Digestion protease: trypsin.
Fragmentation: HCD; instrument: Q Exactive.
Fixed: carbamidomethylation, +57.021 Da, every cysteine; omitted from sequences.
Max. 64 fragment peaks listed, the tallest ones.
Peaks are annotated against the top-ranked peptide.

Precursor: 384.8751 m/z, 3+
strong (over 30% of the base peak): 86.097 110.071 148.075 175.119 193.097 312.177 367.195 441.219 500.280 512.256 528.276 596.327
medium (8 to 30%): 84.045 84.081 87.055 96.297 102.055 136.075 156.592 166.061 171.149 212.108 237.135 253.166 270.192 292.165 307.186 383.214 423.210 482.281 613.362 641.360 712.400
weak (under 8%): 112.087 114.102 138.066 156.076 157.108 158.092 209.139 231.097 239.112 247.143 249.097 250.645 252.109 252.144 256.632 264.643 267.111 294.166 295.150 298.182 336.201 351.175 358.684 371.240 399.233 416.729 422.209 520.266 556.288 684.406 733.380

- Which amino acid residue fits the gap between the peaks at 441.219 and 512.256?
  The interval measures 71.037 and matches alanine (A), residue mass 71.037.

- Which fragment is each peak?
  84.045: immonium E-H2O
86.097: immonium L/I
102.055: immonium E
110.071: immonium H
112.087: immonium R-NH3
156.592: y2^2
157.108: y1-H2O
158.092: y1-NH3
175.119: y1
212.108: y3-H2O^2
239.112: internal EH-CO
249.097: internal EH-H2O
253.166: b2-NH3
256.632: y4^2
264.643: b4^2
267.111: internal EH
270.192: b2
294.166: y2-H2O
295.150: y2-NH3
312.177: y2
371.240: a3
399.233: b3
423.210: y3-H2O
441.219: y3
500.280: a4
512.256: y4
520.266: y8^2
528.276: b4
613.362: a5
641.360: b5
684.406: a6
712.400: b6

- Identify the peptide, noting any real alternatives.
  LREELAEHR (99%)

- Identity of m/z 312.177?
  m/z 312.177 represents y2, namely the last 2 residues (HR), charge 1+.

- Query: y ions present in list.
  y1, y2, y3, y4 and y8.

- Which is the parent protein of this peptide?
  PFL-like enzyme TdcE (tdcE, P42632), residues 224 to 232.

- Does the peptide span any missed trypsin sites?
  1, C-terminal to R2.